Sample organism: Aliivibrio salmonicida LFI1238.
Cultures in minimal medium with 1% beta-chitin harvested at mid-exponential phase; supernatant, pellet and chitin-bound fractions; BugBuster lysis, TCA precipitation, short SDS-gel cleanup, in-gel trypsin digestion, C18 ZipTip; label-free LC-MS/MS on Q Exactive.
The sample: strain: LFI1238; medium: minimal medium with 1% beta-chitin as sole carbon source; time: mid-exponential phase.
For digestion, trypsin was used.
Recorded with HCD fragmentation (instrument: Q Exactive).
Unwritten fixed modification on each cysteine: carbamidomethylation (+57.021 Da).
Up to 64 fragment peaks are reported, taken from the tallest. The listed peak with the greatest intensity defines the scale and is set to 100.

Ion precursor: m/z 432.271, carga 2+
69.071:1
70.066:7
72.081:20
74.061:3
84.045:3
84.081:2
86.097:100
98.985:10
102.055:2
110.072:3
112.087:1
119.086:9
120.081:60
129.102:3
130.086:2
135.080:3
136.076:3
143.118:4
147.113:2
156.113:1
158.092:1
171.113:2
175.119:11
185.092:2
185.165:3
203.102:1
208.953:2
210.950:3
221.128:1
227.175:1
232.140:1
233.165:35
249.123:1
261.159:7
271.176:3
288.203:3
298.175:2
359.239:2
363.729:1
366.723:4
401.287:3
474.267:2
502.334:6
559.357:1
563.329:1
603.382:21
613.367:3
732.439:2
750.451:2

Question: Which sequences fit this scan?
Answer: LFTTLIR
Assignment confidence: 0.99
Competing matches: none

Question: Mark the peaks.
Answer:
ion	m/z
y1	175.119
y2	288.203
y3	401.287
y4	502.334
y5	603.382
y6	750.451
b2	261.159
y1-NH3	158.092
y2-NH3	271.176
y6-H2O	732.439
y6-H2O 2+	366.723
a2	233.165
internal TT-H2O	185.092
internal TT	203.102
internal FT-CO	221.128
internal LI	227.175
internal FT	249.123
Imm-T	74.061
Imm-L/I	86.097
Imm-R-NH3	112.087
Imm-F	120.081

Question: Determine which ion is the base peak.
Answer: m/z 86.097 is due to Imm-L/I, that is, the immonium ion of leucine or isoleucine.

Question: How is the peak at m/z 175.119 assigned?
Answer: m/z 175.119 is assigned as y1, that is, the last residue (R), charge 1+.

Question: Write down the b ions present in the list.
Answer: b2.